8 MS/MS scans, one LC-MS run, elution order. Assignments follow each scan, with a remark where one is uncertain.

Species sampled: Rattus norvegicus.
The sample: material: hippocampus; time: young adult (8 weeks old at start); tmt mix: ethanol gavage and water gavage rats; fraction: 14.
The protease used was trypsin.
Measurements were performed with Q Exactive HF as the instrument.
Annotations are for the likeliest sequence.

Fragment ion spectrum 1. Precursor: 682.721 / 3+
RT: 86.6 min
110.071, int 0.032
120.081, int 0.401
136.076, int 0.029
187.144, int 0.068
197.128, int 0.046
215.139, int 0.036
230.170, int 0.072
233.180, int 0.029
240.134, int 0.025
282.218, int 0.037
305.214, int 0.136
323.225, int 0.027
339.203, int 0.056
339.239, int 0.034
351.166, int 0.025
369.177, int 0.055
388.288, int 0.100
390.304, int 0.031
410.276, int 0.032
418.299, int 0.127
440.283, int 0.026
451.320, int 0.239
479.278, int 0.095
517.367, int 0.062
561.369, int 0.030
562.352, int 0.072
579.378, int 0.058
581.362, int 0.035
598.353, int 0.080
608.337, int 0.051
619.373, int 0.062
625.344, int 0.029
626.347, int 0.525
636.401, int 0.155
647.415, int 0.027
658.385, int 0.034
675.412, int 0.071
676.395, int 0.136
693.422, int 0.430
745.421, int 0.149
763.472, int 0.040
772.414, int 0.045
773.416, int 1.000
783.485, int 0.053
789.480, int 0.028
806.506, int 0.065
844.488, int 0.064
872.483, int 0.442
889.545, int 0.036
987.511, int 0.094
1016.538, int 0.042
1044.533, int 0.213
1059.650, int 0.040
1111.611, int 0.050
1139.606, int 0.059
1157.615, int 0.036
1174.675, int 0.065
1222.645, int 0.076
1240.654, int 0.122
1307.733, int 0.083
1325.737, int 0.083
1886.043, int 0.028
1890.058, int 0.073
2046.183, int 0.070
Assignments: y1+ 451.320; y2+ 579.378; y3+ 636.401; y4+ 693.422; y5+ 806.506; y9+ 1174.675; b2+ 479.278; b3+ 626.347; b4+ 773.416; b5+ 872.483; b8+ 1139.606; b9+ 1240.654; y2-H2O+ 561.369; y2-NH3+ 562.352; y3-NH3+ 619.373; y4-H2O+ 675.412; y4-NH3+ 676.395; y5-NH3+ 789.480; y6-H2O+ 889.545; y8-H2O+ 1059.650; b3-H2O+ 608.337; b9-H2O+ 1222.645; a3+ 598.353; a4+ 745.421; a5+ 844.488; a8+ 1111.611; LT-CO internal 187.144; LT-H2O internal 197.128; LT internal 215.139; N(-nh3)GLT internal 369.177; immonium F 120.081; tag ion 305.214
Proposed sequence: (tmtpro)-SSFFVN(-nh3)GLTLGGQK(tmtpro)
Est. probability: 70%
Measured neutral mass: 2045.141 Da

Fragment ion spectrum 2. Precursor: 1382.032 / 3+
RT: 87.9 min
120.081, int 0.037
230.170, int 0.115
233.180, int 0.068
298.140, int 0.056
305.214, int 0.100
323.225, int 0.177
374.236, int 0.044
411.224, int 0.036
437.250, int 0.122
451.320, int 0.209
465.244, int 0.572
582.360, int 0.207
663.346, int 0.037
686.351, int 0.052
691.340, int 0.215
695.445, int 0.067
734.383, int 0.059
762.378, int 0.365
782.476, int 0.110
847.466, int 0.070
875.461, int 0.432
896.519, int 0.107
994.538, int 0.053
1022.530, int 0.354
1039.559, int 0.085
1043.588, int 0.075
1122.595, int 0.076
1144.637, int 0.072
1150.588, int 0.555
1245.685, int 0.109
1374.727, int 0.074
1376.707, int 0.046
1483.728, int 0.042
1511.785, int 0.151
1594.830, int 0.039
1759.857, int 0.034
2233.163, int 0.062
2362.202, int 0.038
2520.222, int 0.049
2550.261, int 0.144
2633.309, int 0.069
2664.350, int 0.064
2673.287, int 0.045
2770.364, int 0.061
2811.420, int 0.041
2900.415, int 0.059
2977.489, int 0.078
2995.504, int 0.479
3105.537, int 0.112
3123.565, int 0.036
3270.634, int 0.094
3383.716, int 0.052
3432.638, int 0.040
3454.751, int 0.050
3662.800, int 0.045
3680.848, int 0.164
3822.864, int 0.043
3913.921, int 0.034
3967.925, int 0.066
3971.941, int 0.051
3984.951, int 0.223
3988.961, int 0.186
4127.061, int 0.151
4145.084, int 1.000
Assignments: y1+ 451.320; y2+ 582.360; y3+ 695.445; y4+ 782.476; y5+ 896.519; y6+ 1043.588; y7+ 1144.637; y8+ 1245.685; y9+ 1374.727; y10+ 1511.785; y21-NH3+ 2673.287; immonium F 120.081; tag ion 305.214
Proposed sequence: (tmtpro)-FRC(cam)PEALFQPSFLGMESC(cam)GIHETTFNSIMK(tmtpro) isolated at M+1
Est. probability: 85%
Modified residues: a TMTpro tag on the N-terminus, carbamidomethylation on C3, carbamidomethylation on C18 and a TMTpro tag on K30; Monoisotopic mass: 4142.0383 Da; Intensity explained: 16%; Measured neutral mass: 4143.074 Da (M+1 peak)

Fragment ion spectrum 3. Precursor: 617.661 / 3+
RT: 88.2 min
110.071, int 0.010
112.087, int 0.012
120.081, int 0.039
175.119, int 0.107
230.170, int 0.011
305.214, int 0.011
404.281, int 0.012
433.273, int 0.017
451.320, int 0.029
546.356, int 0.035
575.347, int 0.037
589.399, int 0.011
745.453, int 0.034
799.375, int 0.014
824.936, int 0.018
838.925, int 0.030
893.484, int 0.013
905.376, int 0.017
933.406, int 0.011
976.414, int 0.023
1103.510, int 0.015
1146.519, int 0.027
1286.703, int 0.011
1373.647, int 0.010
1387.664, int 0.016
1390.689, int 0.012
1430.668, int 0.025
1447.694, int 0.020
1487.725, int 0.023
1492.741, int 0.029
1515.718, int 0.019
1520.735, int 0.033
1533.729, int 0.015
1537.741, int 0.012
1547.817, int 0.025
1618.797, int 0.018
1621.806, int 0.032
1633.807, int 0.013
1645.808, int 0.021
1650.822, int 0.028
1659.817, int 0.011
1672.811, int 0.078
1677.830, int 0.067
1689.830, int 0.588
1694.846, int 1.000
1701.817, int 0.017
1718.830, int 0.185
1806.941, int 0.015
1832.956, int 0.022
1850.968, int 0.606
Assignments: none made
Proposed sequence: not identified
Measured neutral mass: 1849.961 Da

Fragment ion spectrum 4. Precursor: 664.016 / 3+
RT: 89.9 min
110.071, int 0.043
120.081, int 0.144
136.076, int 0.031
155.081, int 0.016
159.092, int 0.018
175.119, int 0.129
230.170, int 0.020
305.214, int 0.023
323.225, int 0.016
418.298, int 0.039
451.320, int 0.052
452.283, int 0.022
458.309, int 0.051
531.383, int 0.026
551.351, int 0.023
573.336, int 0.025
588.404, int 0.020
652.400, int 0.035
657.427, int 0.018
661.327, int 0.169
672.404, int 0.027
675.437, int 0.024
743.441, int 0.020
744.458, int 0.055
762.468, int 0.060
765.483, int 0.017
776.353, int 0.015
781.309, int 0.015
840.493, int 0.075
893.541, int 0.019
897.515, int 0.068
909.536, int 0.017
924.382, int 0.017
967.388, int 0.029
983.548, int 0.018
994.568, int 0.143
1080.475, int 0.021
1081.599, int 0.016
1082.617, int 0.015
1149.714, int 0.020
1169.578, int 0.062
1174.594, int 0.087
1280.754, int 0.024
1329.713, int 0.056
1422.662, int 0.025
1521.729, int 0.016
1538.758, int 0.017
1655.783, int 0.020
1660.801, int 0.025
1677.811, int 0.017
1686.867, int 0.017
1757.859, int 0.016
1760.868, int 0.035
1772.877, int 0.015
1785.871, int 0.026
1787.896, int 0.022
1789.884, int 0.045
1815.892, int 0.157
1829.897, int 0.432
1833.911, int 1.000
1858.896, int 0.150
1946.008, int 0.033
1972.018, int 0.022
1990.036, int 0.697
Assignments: y1+ 175.119; y6+ 661.327; y13+ 1538.758; b1+ 452.283; b2+ 551.351; b3+ 652.400; b4+ 765.483; b5+ 893.541; b8+ 1329.713; b12+ 1686.867; y7-NH3+ 781.309; y8-NH3+ 967.388; y9-NH3+ 1080.475; y12-NH3+ 1422.662; y13-NH3+ 1521.729; p+ 1990.036; immonium F 120.081; immonium W 159.092; tag ion 305.214
Proposed sequence: (tmtpro)-FVTLQIWDTAGQER + a sodium ion in place of a proton (+21.982 Da) (site open)
Est. probability: 90%
Measured neutral mass: 1989.026 Da

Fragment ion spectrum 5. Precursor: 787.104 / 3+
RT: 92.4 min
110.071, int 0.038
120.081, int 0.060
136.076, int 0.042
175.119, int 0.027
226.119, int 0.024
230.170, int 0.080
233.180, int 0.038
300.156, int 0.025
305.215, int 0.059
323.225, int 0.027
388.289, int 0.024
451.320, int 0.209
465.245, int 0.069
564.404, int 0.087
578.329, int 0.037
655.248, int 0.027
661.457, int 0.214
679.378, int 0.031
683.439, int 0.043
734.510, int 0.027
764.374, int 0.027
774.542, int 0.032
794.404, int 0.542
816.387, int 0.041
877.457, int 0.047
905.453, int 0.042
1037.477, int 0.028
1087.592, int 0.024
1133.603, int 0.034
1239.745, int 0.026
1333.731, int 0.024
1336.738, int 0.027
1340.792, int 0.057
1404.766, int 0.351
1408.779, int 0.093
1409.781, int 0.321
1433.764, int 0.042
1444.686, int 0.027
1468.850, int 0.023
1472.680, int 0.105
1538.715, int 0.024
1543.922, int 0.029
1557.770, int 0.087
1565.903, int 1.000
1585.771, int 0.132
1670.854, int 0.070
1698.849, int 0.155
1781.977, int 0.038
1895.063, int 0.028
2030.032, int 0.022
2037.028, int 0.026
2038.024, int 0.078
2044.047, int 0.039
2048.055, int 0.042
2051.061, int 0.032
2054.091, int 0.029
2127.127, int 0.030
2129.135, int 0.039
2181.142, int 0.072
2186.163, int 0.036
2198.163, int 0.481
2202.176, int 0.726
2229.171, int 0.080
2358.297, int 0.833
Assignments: none made
Proposed sequence: unidentified
Measured neutral mass: 2358.290 Da

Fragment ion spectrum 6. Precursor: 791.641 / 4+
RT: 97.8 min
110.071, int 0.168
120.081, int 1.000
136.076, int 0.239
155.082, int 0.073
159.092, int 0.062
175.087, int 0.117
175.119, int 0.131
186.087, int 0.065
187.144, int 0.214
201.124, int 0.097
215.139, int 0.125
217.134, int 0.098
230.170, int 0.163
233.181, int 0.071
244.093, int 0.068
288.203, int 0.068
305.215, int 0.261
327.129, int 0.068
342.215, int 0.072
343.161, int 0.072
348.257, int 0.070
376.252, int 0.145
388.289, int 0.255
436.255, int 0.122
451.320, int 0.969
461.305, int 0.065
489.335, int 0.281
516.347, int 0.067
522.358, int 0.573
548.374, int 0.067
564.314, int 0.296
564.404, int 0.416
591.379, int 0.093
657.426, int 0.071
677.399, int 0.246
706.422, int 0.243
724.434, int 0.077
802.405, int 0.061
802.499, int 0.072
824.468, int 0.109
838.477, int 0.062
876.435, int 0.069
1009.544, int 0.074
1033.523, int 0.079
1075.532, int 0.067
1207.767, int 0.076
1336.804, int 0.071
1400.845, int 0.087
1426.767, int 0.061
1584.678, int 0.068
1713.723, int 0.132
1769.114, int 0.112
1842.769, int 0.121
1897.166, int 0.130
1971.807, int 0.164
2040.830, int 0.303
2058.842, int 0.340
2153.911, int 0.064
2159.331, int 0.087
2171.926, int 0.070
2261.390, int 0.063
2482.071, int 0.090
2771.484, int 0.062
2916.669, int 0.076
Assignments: y1+ 451.320; y2+ 564.404; b1+ 376.252; b2+ 489.335; b4+ 657.426; b12+ 1584.678; b13+ 1713.723; b14+ 1842.769; b15+ 1971.807; b16+ 2058.842; b17+ 2171.926; b16-H2O+ 2040.830; b17-H2O+ 2153.911; a1+ 348.257; tag ion 305.215
Proposed sequence: (tmtpro)-AIPAGC(cam)GDEEEEEEESILDTVLK(tmtpro), carrying a sodium ion in place of a proton (+21.982 Da) at an undetermined site
Est. probability: 90%
Measured neutral mass: 3162.535 Da

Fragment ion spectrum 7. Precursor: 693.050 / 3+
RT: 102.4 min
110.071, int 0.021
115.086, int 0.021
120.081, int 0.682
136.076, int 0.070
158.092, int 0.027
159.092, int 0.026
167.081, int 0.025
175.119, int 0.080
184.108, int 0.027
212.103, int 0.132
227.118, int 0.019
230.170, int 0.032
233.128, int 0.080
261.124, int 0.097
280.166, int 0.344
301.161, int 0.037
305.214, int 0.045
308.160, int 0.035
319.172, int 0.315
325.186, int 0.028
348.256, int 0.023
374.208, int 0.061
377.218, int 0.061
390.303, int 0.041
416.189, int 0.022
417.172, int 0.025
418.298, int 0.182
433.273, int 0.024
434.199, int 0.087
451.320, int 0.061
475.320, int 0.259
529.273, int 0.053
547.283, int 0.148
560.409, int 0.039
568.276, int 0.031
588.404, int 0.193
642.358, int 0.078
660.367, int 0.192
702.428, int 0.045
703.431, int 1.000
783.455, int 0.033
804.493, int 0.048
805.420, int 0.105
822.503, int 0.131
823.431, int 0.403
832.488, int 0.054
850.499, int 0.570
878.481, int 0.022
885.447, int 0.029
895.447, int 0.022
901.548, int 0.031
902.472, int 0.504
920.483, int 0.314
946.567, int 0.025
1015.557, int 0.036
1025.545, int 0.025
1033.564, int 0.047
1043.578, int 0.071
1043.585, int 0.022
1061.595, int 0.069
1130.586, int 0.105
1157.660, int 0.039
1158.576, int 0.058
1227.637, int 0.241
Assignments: y1+ 175.119; y3+ 319.172; y4+ 434.199; y5+ 547.283; y6+ 660.367; y7+ 823.431; y8+ 920.483; y9+ 1033.564; y10+ 1130.586; y11+ 1227.637; b1+ 418.298; b2+ 475.320; b3+ 588.404; b4+ 703.431; b5+ 850.499; b8+ 1157.660; y1-NH3+ 158.092; y3-H2O+ 301.161; y4-H2O+ 416.189; y4-NH3+ 417.172; y5-H2O+ 529.273; y6-H2O+ 642.358; y7-H2O+ 805.420; y8-H2O+ 902.472; y9-H2O+ 1015.557; b5-H2O+ 832.488; a1+ 390.303; a3+ 560.409; a5+ 822.503; PY-CO internal 233.128; PY internal 261.124; PN(-nh3)L internal 308.160; LPY internal 374.208; PN(-nh3)LPY internal 568.276; immonium F 120.081; immonium Y 136.076; tag ion 305.214
Proposed sequence: (tmtpro)-LGLDFPN(-nh3)LPYLIDGSR
Est. probability: 70%
Measured neutral mass: 2076.128 Da

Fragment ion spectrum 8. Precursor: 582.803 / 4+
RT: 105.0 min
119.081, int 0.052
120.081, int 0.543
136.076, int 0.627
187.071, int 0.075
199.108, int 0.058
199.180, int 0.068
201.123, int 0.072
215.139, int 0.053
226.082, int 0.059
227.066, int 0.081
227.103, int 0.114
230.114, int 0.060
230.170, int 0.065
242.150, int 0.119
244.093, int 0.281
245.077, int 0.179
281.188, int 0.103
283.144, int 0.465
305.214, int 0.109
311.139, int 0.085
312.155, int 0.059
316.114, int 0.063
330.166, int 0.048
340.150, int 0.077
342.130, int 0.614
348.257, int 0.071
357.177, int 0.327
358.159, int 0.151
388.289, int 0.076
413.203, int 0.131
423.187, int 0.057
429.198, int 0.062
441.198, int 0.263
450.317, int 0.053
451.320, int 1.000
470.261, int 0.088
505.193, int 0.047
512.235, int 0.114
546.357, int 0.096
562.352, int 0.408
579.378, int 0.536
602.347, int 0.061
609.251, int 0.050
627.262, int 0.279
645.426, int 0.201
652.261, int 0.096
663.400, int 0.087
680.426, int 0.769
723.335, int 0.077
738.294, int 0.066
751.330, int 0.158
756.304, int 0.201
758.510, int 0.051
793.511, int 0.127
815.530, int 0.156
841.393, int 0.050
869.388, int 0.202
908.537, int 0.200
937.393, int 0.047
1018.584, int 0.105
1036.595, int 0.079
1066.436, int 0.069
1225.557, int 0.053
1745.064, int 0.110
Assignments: y1+ 451.320; y2+ 579.378; y3+ 680.426; y4+ 793.511; y5+ 908.537; y6+ 1036.595; b2+ 311.139; b5+ 652.261; b6+ 751.330; b8+ 937.393; b9+ 1066.436; y2-NH3+ 562.352; y3-NH3+ 663.400; y6-H2O+ 1018.584; a2+ 283.144; a6+ 723.335; AD internal 187.071; PE-CO internal 199.108; IT internal 215.139; ED-H2O internal 227.066; PE internal 227.103; TQ internal 230.114; IQ internal 242.150; QD internal 244.093; ED internal 245.077; DIT-H2O internal 312.155; ADE internal 316.114; DIT internal 330.166; DEL-H2O internal 340.150; PED internal 342.130; IQD internal 357.177; DEL internal 358.159; ADEL internal 429.198; PEDV internal 441.198; LIQD internal 470.261; YPED internal 505.193; PEDVA internal 512.235; PEDVAD internal 627.262; immonium F 120.081; immonium Y 136.076; tag ion 305.214
Proposed sequence: FYPEDVADELIQDITQK(tmtpro)
Est. probability: 99%
Modified residues: a TMTpro tag on K17; Monoisotopic mass: 2327.1857 Da; Intensity explained: 81%; Measured neutral mass: 2327.183 Da